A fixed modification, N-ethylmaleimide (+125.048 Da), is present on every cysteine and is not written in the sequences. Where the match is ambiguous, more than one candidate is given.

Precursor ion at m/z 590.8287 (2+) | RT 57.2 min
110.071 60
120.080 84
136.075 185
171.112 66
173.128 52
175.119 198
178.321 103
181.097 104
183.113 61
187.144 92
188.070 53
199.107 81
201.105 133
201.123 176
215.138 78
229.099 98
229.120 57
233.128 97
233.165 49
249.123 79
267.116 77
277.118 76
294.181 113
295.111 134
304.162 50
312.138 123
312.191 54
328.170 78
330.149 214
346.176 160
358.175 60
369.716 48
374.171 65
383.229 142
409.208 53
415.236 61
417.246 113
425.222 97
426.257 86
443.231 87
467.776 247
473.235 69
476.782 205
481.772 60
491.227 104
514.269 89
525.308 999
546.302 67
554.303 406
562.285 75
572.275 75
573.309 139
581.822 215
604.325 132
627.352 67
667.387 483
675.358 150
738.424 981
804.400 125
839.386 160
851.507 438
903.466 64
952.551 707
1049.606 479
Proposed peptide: MPTIAIHLER (almost certain)
Chemical formula: C52H89N15O14S
Precursor mass error: -0.5 ppm
Measured neutral mass: 1179.643 Da
Fragment matches:
mz,ion
175.119,y1
304.162,y2
417.246,y3
554.303,y4
667.387,y5
738.424,y6
369.716,y6++
851.507,y7
426.257,y7++
952.551,y8
476.782,y8++
1049.606,y9
525.308,y9++
229.099,b2
330.149,b3
443.231,b4
514.269,b5
627.352,b6
467.776,y8-H2O++
312.138,b3-H2O
425.222,b4-H2O
201.105,a2
415.236,a4
581.822,parent-H2O++
171.112,internal PT-CO
181.097,internal PT-H2O
187.144,internal TI-CO
199.107,internal PT
215.138,internal TI
294.181,internal PTI-H2O
312.191,internal PTI
383.229,internal PTIA
110.071,Imm-H

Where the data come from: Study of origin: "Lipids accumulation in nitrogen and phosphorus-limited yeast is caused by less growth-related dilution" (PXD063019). The study's record names Yarrowia lipolytica and Rhodotorula toruloides. Recorded for this sample: strain: IFO0880; material: cells; method: label-free data-dependent acquisition, Orbitrap Fusion Lumos. Protease used: trypsin. Fragmentation by HCD.